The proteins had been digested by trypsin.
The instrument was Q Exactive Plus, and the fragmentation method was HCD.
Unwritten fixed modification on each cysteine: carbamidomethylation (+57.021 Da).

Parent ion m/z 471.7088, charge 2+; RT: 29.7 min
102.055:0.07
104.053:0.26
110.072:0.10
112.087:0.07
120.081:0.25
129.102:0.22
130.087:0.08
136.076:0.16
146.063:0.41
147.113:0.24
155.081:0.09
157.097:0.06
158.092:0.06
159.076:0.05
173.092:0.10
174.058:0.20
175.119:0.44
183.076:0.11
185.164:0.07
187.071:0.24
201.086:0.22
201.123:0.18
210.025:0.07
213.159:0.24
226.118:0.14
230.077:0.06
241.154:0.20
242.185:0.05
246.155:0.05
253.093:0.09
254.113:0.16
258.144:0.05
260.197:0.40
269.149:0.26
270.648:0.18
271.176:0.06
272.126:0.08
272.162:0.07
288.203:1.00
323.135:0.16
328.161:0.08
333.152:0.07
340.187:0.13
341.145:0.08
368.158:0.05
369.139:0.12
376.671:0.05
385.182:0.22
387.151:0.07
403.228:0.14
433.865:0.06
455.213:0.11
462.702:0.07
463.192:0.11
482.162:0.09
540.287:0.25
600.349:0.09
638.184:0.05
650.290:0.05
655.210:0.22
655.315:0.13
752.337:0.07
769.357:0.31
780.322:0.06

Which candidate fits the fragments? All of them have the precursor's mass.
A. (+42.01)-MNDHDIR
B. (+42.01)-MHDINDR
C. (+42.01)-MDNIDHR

Choose A, (+42.01)-MNDHDIR.

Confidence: 99%
Fragment annotation: y2 = 288.20, y1 = 175.12, a1 = 146.06, y6 = 769.36, immonium M = 104.05, y4 = 540.29, y6 2+ = 385.18, b5 = 655.21, b1 = 174.06, y4 2+ = 270.65, y3 = 403.23, y5 = 655.32, precursor-NH3 2+ = 463.19, immonium H = 110.07, internal NDHD = 482.16, internal DH = 253.09, y5 2+ = 328.16, immonium R-NH3 = 112.09, y6-NH3 = 752.34, precursor-H2O 2+ = 462.70, y1-NH3 = 158.09, internal ND = 230.08, y2-NH3 = 271.18, b5-NH3 = 638.18, y6-NH3 2+ = 376.67